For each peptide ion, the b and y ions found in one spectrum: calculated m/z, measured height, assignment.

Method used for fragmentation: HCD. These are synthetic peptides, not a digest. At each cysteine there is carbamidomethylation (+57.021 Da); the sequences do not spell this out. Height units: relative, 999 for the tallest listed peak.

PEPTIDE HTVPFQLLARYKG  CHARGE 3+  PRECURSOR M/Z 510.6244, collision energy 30
218.121 170 b4++
239.114 312 b2
338.182 449 b3
355.685 448 b6++
410.756 312 y7++
435.235 264 b4
582.303 650 b5
594.336 752 y5
596.846 389 y10++
646.380 215 y11++
707.420 999 y6
710.362 531 b6
820.504 729 y7
948.562 153 y8

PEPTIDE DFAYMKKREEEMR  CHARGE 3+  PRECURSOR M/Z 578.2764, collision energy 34
175.119 552 y1
263.103 327 b2
306.159 210 y2
334.140 141 b3
489.245 104 y7++
553.293 215 y8++
618.813 374 y9++
700.345 692 y10++
735.863 999 y11++

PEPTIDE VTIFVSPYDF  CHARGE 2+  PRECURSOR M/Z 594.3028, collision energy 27
166.086 981 y1
281.113 668 y2
461.276 631 b4
541.229 593 y4
560.344 192 b5
628.261 999 y5

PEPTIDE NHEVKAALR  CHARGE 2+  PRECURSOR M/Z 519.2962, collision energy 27
175.119 136 y1
252.109 864 b2
288.203 35 y2
359.240 53 y3
381.152 356 b3
393.745 23 y7++
430.277 187 y4
462.275 636 y8++
480.220 186 b4
558.372 341 y5
608.315 57 b5
657.441 534 y6
679.352 23 b6
750.389 14 b7
786.483 999 y7
863.473 62 b8

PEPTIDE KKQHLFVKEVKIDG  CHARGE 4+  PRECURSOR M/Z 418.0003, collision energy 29
129.102 999 b2++
191.066 171 y2
257.197 18 b2
261.661 46 b4++
304.150 43 y3
318.203 80 b5++
380.229 35 b9+++
383.229 216 y10+++
391.737 108 b6++
394.729 90 y7++
413.252 23 b10+++
432.245 214 y4
441.271 202 b7++
444.263 48 y8++
455.950 15 b11+++
493.645 49 b12+++
505.319 59 b8++
514.300 233 y13+++
517.798 187 y9++
522.315 56 b4
531.314 217 y5
531.987 27 b13+++
569.840 46 b9++
574.340 72 y10++
619.374 63 b10++
635.399 25 b5
642.869 25 y11++
660.356 174 y6
683.422 18 b11++
782.467 31 b6
788.451 93 y7
881.536 56 b7
887.520 30 y8

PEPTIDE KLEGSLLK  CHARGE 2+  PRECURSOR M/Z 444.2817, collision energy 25
147.113 472 y1
242.186 139 b2
258.145 23 b5++
260.197 117 y2
371.229 74 b3
373.281 21 y3
515.282 30 b5
517.334 160 y5
628.366 284 b6
646.377 715 y6
741.451 299 b7
759.461 999 y7